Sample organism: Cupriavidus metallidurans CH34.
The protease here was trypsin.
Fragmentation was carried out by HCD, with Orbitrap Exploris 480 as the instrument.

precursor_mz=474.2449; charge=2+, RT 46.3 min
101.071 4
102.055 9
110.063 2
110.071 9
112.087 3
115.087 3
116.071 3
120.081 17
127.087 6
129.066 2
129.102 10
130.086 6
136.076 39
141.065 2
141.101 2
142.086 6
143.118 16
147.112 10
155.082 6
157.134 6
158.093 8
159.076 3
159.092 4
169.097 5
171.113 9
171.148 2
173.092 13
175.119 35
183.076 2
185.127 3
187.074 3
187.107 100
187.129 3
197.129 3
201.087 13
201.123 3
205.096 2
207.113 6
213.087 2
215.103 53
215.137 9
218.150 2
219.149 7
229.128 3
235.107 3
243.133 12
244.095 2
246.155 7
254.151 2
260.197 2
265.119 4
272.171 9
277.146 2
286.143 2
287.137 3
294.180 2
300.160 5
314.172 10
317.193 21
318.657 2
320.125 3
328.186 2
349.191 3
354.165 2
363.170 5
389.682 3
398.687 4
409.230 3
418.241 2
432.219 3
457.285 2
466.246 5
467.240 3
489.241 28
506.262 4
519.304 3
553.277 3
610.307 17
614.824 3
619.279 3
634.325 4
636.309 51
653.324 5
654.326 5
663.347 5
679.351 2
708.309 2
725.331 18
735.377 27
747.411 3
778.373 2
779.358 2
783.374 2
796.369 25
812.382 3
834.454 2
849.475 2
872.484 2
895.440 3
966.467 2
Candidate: AEIDVAMAK (90%)
PTMs: none; Monoisotopic mass: 946.4794 Da; Explained intensity: 11%; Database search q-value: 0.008; Measured neutral mass: 946.475 Da
Explained peaks:
* 102.055 = immonium E
* 129.102 = y1-H2O
* 130.086 = y1-NH3
* 147.112 = y1
* 173.092 = a2
* 183.076 = b2-H2O
* 201.087 = b2
* 201.123 = y2-NH3
* 218.150 = y2
* 314.172 = b3
* 349.191 = y3
* 519.304 = y5
* 634.325 = y6
* 747.411 = y7
* 783.374 = b8-H2O